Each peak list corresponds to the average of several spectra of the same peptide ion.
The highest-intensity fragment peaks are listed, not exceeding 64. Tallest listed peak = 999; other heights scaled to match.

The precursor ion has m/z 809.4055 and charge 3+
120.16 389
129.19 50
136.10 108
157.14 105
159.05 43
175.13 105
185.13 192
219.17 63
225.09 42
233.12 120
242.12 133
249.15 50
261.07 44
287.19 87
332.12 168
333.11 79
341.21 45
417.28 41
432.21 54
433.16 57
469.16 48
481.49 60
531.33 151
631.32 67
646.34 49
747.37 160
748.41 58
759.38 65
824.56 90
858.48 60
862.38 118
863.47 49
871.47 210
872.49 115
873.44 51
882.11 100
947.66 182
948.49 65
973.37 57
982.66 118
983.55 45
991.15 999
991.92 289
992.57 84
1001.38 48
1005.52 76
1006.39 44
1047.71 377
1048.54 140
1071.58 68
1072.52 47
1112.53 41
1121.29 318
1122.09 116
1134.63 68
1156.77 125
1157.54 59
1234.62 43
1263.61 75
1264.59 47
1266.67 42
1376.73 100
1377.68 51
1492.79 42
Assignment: LAFISMN(deam)RPEYLQDTDVVSAR
Certainty: good
Modifications: deamidation on N7; Molecular formula: C106H168N28O35S; Theoretical neutral mass: 2425.1948 Da; Order not fixed by the main ion series: L1-A2, S5-R8, P9-E10, Y11-Q13, S19-A20
Ion assignments:
120.16: imm(F)
136.10: imm(Y)
157.14: a2 or y1-H2O
175.13: y1
185.13: b2
332.12: b3
417.28: a4
432.21: y4
531.33: y5
646.34: y6
747.37: y7
748.41: y7 13C
862.38: y8
863.47: y8 13C
882.11: b15-H2O++
973.37: y9-NH3
982.66: y17-H2O++
991.15: y17++
1047.71: b18++
1112.53: y19-H2O++
1121.29: y19++
1266.67: y11
1492.79: y13

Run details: Taxonomy: Zea mays. The spectra were recorded with HCD fragmentation. Fragment m/z values are accurate only to about 0.5.